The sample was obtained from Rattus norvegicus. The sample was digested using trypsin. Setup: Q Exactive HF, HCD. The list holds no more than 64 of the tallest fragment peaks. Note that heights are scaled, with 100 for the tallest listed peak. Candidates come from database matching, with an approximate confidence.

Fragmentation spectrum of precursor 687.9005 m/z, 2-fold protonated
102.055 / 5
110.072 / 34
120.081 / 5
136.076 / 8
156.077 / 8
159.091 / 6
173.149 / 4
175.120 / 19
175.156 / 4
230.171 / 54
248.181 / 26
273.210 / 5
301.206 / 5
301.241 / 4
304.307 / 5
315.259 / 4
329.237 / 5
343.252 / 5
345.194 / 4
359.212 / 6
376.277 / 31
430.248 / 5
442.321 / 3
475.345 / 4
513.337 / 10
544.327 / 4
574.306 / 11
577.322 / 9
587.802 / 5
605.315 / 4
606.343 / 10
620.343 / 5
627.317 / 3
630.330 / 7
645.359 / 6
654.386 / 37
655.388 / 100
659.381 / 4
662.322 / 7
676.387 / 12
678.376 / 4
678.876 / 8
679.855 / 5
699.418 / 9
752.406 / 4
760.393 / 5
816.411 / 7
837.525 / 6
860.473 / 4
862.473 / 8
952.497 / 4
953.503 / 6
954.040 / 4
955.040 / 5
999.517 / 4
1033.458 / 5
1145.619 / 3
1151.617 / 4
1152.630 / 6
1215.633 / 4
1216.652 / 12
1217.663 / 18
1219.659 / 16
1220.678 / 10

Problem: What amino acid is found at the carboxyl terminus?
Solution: Lysine (K)

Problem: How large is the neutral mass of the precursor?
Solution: From (m/z − 1.00728) × 2 we get 1373.786 Da.

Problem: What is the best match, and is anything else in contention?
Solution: [TMT6plex]-AEFVWHK[TMT6plex]
Reliability: firm, 99%

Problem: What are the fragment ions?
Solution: 230.171 whole tag; 110.072 imm H; 376.277 y1; 676.387 b4; 513.337 y2; 577.322 b3; 699.418 y3; 862.473 b5; 159.091 imm W; 120.081 imm F; 301.206 b1; 102.055 imm E; 430.248 b2; 273.210 a1; 999.517 b6

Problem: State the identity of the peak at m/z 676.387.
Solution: m/z 676.387 is due to b4, that is, the first 4 residues (AEFV), charge 1+.

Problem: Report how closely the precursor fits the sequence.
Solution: Since the calculated m/z is 687.9004, the error works out to +0.2 ppm.

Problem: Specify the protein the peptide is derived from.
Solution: Sorting nexin-4 (Snx4, A0A8I6AAD8), residues 134 to 140 (other genes whose proteins hold it: 1).

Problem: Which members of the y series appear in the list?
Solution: y1, y2 and y3.